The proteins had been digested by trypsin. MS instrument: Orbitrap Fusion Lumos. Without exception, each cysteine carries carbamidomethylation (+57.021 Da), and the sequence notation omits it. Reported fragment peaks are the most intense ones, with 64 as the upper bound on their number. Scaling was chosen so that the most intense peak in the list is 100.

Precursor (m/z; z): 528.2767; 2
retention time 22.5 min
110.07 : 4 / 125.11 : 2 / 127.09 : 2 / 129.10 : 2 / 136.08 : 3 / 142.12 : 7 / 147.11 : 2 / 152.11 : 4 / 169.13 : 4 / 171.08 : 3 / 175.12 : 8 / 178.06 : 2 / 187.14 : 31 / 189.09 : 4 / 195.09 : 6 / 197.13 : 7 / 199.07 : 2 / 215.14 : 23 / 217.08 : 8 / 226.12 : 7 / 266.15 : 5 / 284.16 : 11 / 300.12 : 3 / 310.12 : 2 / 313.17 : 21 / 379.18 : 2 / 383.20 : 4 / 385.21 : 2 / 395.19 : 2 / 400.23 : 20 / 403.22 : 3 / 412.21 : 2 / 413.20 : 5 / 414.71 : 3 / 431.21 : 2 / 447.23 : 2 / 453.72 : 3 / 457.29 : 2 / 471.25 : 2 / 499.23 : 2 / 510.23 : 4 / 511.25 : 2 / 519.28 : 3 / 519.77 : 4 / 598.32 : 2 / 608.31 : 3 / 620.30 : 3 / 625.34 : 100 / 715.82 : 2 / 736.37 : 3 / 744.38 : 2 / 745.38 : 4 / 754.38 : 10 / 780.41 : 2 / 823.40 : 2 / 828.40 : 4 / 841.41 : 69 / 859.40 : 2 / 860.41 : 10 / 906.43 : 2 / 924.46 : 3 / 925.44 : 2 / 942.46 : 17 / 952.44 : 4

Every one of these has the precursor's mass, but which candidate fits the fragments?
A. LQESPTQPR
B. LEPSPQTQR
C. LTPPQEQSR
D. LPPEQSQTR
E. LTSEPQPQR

The peptide is LTSEPQPQR (E).

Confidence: 99%
Explained peaks: y1 +R (175.12), y3 +PQ (400.23), y5 +PQ (625.34), y5²⁺ (313.17), y6 +E (754.38), y7 +S (841.41), y8 +T (942.46), b2 +LT (215.14), b4 +SE (431.21), y3-NH3 (383.20), y5-NH3 (608.31), y6-H2O (736.37), y7-H2O (823.40), y7-H2O²⁺ (412.21), y8-H2O (924.46), y8-NH3 (925.44), b2-H2O (197.13), b3-H2O (284.16), b4-H2O (413.20), a2 (187.14), a4 (403.22), precursor-H2O²⁺ (519.28), precursor-NH3²⁺ (519.77), int. TS-H2O (171.08), int. TS (189.09), int. SE-H2O (199.07), int. SE (217.08), int. PQ (226.12)